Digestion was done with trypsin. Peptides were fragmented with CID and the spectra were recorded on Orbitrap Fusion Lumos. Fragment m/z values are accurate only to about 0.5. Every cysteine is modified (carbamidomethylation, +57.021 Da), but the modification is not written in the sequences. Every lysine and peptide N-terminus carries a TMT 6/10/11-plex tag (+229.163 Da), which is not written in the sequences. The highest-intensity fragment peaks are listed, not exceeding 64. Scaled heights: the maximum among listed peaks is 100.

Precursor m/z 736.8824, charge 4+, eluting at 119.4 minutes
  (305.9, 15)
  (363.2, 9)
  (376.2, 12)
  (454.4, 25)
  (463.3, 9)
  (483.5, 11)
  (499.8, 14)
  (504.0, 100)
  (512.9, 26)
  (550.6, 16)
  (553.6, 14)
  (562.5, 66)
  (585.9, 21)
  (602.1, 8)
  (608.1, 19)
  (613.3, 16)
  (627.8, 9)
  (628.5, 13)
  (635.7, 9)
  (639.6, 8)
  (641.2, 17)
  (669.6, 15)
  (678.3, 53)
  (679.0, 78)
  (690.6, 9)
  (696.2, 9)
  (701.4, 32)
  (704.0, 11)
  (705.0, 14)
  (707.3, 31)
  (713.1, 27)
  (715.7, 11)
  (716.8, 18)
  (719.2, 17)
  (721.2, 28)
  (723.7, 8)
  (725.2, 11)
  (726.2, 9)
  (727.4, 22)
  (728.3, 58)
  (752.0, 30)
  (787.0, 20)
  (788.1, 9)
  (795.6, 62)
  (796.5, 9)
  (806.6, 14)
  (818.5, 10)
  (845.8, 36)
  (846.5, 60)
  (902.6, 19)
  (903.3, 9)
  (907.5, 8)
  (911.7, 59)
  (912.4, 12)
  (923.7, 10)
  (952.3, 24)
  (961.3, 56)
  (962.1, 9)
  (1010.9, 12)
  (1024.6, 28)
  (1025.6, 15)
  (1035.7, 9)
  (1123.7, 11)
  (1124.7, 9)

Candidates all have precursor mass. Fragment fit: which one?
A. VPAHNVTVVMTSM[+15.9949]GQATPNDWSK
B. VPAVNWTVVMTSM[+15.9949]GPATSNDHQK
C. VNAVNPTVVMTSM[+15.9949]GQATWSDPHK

Result: C, VNAVNPTVVMTSM[+15.9949]GQATWSDPHK.

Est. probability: 0.95
Peak identities: {"y3^2": 305.9, "y4^2": 363.2, "y1": 376.2, "y6^2": 499.8, "b9^2": 562.5, "y8^2": 585.9, "b4": 613.3, "b11^2 or y10^2": 678.3, "b12-H2O^2": 713.1, "y4": 725.2, "b5": 727.4, "y11^2": 752.0, "y12^2 or b13^2": 795.6, "y13^2": 845.8, "b7-H2O": 907.5, "y14^2": 911.7, "b16^2": 923.7, "y15^2": 961.3, "y16^2": 1010.9, "b8": 1024.6, "b8 13C": 1025.6, "b9": 1123.7, "b9 13C": 1124.7}